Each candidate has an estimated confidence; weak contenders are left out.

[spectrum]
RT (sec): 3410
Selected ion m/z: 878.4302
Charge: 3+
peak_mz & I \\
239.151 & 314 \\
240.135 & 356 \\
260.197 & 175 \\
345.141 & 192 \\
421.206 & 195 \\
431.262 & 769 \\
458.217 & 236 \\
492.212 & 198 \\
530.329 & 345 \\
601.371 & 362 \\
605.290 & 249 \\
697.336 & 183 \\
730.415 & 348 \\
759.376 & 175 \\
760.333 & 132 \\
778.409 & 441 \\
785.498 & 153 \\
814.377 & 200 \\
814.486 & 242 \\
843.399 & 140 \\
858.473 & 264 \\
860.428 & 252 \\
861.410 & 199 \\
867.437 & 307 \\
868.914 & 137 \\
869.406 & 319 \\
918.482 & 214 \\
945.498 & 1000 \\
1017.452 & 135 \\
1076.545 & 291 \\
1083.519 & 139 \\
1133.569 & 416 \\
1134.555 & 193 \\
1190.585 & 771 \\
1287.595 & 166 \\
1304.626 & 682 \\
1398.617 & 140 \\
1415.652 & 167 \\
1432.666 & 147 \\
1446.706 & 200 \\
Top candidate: QKPM[Oxidation]NVGLSETQNGGMSQEAVGNIK
Assignment confidence: 99%
Not ruled out: none
Modifications: oxidation on M4; Chemical formula: C107H181N33O40S2; Monoisotopic mass: 2632.2585 Da; Precursor error: +3.9 ppm; Matched intensity: 64%; From protein: ATP-dependent RNA helicase DDX18 (DDX18, Q9NVP1); Protein positions: 58-82
Fragment ions:
mz,ion
260.197,y2
431.262,y4
530.329,y5
601.371,y6
730.415,y7
858.473,y8
945.498,y9
1076.545,y10
1133.569,y11
1190.585,y12
1304.626,y13
1432.666,y14
1287.595,y13-NH3
1415.652,y14-NH3
239.151,b2-H2O
240.135,b2-NH3
697.336,b6-NH3
867.437,b8-NH3
1083.519,b10-NH3
345.141,internal SQE

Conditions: The sample material stems from Homo sapiens. Whole cell lysates pulled down with anti-Flag affinity gel; eluates run on SDS-PAGE, Coomassie-stained, all bands excised and in-gel digested; LC-MS/MS on Q Exactive HF; proteins searched against human UniProt at 1% FDR. Experimental condition: material: cells; extract: anti-Flag immunoprecipitation. The proteins had been digested by trypsin. The peptide ions were fragmented by HCD; the mass spectrometer was Q Exactive HF.